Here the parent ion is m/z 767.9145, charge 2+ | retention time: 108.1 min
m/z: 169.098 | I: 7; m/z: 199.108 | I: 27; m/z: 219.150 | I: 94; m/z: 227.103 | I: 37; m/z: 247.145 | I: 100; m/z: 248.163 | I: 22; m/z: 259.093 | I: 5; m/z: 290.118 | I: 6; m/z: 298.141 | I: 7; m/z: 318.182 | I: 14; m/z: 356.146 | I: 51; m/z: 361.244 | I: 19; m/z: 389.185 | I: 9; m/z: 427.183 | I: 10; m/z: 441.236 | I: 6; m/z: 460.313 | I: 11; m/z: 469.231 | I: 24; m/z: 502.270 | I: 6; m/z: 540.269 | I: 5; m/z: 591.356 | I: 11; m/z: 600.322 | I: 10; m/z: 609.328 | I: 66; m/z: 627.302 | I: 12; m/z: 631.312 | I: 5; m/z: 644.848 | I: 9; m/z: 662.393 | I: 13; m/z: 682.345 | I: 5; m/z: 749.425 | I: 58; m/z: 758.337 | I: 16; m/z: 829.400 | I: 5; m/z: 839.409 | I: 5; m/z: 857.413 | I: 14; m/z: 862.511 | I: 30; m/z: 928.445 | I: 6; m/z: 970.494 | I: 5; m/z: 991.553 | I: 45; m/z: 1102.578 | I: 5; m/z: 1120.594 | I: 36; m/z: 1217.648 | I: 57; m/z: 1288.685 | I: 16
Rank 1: VFAPEEISAMVLTK
Reliability: firm, 99%
Mods: none
Elemental formula: C70H115N15O21S
Precursor error: +2.1 ppm
Bonds covered: 11 of 13
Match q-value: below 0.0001
Order not fixed by the main ion series: V1-F2, T13-K14
Explained peaks:
internal AP: 169.098
internal PE-CO: 199.108
a2: 219.150
internal PE: 227.103
b2: 247.145
y2: 248.163
internal EE: 259.093
internal SAM: 290.118
internal APE: 298.141
b3: 318.182
internal PEE: 356.146
y3: 361.244
internal SAMV: 389.185
internal APEE: 427.183
y4: 460.313
internal PEEI: 469.231
y5: 591.356
y11-H2O++: 600.322
y11++: 609.328
internal PEEISA: 627.302
y12++: 644.848
y6: 662.393
y7: 749.425
y8: 862.511
y9: 991.553
y10-H2O: 1102.578
y10: 1120.594
y11: 1217.648
y12: 1288.685

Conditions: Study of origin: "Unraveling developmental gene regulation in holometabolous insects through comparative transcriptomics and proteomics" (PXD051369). Sample from Bombyx mori. Sample details: material: whole animal; time: pupa, day 3 post-pupation; stage: pupa. The enzyme used for digestion was trypsin. Setup: Orbitrap Exploris 480, HCD.